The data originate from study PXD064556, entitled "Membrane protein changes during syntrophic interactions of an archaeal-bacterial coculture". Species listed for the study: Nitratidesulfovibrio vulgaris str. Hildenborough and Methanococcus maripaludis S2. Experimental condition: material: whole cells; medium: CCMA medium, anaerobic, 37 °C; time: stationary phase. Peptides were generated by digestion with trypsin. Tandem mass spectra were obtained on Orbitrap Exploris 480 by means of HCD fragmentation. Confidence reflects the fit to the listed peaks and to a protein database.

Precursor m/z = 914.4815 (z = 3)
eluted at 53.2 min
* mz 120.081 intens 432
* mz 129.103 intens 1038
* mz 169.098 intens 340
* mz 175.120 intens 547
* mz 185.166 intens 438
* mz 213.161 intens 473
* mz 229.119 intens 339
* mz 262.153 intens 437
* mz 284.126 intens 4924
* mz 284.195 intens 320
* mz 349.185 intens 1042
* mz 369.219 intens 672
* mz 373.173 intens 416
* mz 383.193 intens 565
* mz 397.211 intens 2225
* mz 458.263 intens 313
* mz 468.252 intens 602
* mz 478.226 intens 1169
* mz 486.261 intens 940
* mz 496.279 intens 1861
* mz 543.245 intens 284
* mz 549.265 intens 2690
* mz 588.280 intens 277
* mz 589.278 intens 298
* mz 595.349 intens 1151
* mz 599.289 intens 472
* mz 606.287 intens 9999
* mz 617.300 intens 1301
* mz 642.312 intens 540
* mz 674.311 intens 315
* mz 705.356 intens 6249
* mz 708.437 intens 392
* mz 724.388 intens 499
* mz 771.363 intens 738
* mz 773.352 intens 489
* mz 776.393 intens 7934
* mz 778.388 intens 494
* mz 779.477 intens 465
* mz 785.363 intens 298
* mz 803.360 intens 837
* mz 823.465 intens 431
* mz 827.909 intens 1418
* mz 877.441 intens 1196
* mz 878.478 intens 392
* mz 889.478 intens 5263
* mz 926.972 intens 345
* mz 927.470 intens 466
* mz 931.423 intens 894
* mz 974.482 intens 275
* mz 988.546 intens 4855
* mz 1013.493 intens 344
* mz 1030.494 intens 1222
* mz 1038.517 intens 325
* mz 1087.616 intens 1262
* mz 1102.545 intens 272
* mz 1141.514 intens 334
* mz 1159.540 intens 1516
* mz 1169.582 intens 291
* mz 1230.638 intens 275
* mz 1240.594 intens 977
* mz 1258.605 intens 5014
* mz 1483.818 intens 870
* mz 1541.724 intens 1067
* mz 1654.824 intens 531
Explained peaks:
- 129.10: a2
- 169.10: PA internal
- 175.12: y1
- 185.17: LV-CO internal
- 213.16: LV internal
- 229.12: VE internal
- 262.15: y2
- 284.13: PAD internal
- 349.19: y3
- 373.17: b4
- 383.19: VPAD internal
- 397.21: EVPA internal
- 458.26: a5
- 468.25: b5-H2O
- 478.23: y4
- 486.26: b5
- 496.28: PADLV internal
- 549.27: y5
- 588.28: y6-H2O
- 595.35: PADLVV internal
- 599.29: b6-H2O
- 606.29: y6
- 617.30: b6
- 705.36: y7
- 776.39: y8
- 803.36: b8
- 889.48: y9
- 931.42: b9
- 988.55: y10
- 1030.49: b10
- 1087.62: y11
- 1141.51: b11-H2O
- 1159.54: b11
- 1240.59: b12-H2O
- 1258.61: b12
- 1483.82: y15
- 1541.72: b15
Best match: GVDTLMGEQVEVPADLVVLAVGAESSR
Certainty: 99%
Chemical formula: C117H197N31O42S
Calculated monoisotopic mass: 2740.3953 Da
Matched intensity: 85%
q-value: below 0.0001
From protein: Heterodisulfide reductase, A subunit (hdrA, Q729E9)
Organism: Nitratidesulfovibrio vulgaris
Precursor neutral mass: 2740.423 Da
Residues whose order the peaks leave open: G1-T4, G7-E8, P13-D15